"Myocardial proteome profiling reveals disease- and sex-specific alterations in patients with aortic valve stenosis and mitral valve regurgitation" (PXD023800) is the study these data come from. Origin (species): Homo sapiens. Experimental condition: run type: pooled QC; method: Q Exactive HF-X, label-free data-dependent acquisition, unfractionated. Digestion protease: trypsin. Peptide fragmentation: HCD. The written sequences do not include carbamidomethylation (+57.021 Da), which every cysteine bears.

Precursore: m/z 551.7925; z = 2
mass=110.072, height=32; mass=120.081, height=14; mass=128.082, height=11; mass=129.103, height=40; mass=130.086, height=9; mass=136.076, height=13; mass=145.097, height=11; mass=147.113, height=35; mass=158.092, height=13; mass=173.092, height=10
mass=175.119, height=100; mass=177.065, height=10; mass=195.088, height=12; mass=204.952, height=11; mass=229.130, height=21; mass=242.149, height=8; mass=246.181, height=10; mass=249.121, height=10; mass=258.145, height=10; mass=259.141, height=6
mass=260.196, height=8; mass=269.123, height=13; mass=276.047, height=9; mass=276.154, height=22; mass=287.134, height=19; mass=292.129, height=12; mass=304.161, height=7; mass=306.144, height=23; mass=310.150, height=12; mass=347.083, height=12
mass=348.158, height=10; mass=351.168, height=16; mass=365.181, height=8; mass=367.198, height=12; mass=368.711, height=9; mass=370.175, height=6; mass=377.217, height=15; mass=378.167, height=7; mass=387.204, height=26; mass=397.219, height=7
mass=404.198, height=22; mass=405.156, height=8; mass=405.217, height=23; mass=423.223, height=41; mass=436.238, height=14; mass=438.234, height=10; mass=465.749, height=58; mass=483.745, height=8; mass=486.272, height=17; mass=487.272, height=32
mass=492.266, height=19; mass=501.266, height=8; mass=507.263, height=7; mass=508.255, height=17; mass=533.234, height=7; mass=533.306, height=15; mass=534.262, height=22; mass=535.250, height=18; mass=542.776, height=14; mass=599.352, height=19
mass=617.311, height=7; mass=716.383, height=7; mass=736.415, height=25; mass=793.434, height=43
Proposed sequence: TAHGHLVPDR, probability 99%
Elemental formula: C47H75N17O14; Theoretical neutral mass: 1101.5679 Da; Mass error: +2.3 ppm; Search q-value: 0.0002; Protein match: Ryanodine receptor 2 (RYR2, Q92736); Protein's organism: Homo sapiens; Precursor neutral mass: 1101.570 Da; Stretches of unproven order: P8-D9
Peak labels: imm H at 110.072, a2 at 145.097, y1-17 at 158.092, b2 at 173.092, y1 at 175.119, int(HG) at 195.088, b3 at 310.150, y6^2 at 368.711, y3-17 at 370.175, y3 at 387.204, y7^2 at 397.219, y8^2 at 465.749, y4 at 486.272, y9-18^2 at 492.266, y9^2 at 501.266, prec-18^2 at 542.776, y5 at 599.352, b6 at 617.311, b7 at 716.383, y6 at 736.415, y7 at 793.434